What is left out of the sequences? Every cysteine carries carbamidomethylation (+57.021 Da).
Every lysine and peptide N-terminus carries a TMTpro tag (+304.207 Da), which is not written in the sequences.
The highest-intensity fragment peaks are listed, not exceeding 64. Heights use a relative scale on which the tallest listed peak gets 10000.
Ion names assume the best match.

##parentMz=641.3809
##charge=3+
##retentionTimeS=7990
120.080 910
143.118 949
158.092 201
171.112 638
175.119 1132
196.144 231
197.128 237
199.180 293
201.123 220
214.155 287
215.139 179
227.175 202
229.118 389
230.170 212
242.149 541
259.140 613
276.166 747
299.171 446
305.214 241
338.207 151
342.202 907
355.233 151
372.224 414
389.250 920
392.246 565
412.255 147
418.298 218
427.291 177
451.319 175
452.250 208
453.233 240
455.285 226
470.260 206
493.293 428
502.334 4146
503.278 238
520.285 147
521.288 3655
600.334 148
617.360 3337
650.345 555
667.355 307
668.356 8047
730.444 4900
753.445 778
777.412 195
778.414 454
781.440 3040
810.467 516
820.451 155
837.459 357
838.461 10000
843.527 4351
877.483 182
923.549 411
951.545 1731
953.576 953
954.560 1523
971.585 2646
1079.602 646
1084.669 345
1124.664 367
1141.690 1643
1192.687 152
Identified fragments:
- imm F, 120.08
- internal-IG-CO, 143.12
- y1-NH3, 158.09
- internal-IG, 171.11
- y1, 175.12
- internal-LT-H2O, 197.13
- internal-LL-CO, 199.18
- internal-LD-CO, 201.12
- internal-LQ-CO, 214.16
- internal-LT, 215.14
- internal-LL, 227.18
- internal-LD, 229.12
- internal-LQ, 242.15
- y2-NH3, 259.14
- y2, 276.17
- internal-GLQ, 299.17
- cleaved tag, 305.21
- internal-LLD, 342.20
- internal-LQL, 355.23
- y3-NH3, 372.22
- y3, 389.25
- b1, 392.25
- internal-IGLQ, 412.26
- internal-LLDI, 455.29
- internal-QLLD, 470.26
- a2, 493.29
- y4, 502.33
- b2-H2O, 503.28
- b2, 521.29
- y5-NH3, 600.33
- y5, 617.36
- b3-H2O, 650.35
- b3, 668.36
- y6, 730.44
- a4, 753.45
- b4, 781.44
- a5, 810.47
- b5-H2O, 820.45
- b5, 838.46
- y7, 843.53
- a6, 923.55
- b6, 951.55
- y8-H2O, 953.58
- y8-NH3, 954.56
- y8, 971.59
- b7, 1079.60
- y9, 1084.67
- y10-NH3, 1124.66
- y10, 1141.69
- b8, 1192.69
Likeliest peptide: SEFIGLQLLDILTR (99%)
Calculated monoisotopic mass: 1921.1209 Da
Precursor mass error: -0.0 ppm
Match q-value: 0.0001
Protein: Inverted formin-2 (Inf2, Q0GNC1)
Position in protein: 219-232
Organism: Mus musculus
Measured neutral mass: 1921.121 Da

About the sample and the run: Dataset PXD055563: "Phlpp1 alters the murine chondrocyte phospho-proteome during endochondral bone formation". Taxonomy: Mus musculus. Sample details: material: chondrocytes; extract: total protein (unenriched); fraction: 10. Digestion of the proteins employed trypsin. The instrument used was Orbitrap Fusion Lumos.